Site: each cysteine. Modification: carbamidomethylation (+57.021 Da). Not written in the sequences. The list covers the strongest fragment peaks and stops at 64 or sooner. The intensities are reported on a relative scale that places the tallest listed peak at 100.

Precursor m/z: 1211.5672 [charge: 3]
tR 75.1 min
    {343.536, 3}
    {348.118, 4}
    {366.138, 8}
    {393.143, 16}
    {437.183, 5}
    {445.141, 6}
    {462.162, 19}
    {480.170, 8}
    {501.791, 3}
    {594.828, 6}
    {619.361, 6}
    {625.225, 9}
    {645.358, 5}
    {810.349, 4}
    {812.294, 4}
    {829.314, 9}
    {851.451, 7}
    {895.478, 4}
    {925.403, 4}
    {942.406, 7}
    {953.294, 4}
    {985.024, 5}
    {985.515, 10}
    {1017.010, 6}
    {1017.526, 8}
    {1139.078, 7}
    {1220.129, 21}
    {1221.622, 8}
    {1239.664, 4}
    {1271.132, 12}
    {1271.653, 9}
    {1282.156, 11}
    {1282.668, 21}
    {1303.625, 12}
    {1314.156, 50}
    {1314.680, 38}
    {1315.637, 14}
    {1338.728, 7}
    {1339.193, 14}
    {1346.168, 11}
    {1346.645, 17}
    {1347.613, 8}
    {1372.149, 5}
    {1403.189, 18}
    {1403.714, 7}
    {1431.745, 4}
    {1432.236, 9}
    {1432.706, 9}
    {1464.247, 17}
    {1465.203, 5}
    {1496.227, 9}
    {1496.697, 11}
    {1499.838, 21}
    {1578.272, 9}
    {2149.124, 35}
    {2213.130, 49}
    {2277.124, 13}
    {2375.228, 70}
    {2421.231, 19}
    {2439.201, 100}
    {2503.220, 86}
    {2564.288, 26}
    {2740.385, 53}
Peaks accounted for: 393.143 -> b3, 437.183 -> internal SYW, 462.162 -> b4-H2O, 480.170 -> b4, 501.791 -> y8++, 594.828 -> y10++, 619.361 -> y5, 625.225 -> b5-H2O, 645.358 -> y11++, 812.294 -> b6-NH3, 829.314 -> b6, 851.451 -> y15++, 942.406 -> b7, 985.024 -> y18-CH4SO++, 1017.010 -> y18++, 1139.078 -> y20++, 1314.156 -> y24-CH4SO++, 1346.168 -> y24++, 1499.838 -> y13, 2213.130 -> y20-CH4SO, 2277.124 -> y20, 2503.220 -> y22, 2740.385 -> y25-CH4SO
Interpretation: NDYSYWLSTPEPM(ox)PM(ox)SMAPITGENIRPFISR
Match confidence: moderate
Other candidates: NDYSYWLSTPEPM(ox)PMSM(ox)APITGENIRPFISR - very weak
The doubt is over which residue is modified.
Protein's organism: Homo sapiens

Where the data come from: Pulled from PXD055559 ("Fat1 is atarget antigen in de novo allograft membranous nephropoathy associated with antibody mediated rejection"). The biological source of the sample is Homo sapiens. Sample conditions: material: kidney allograft glomeruli (laser-microdissected, FFPE). The proteins were cleaved with trypsin. Instrument | Q Exactive.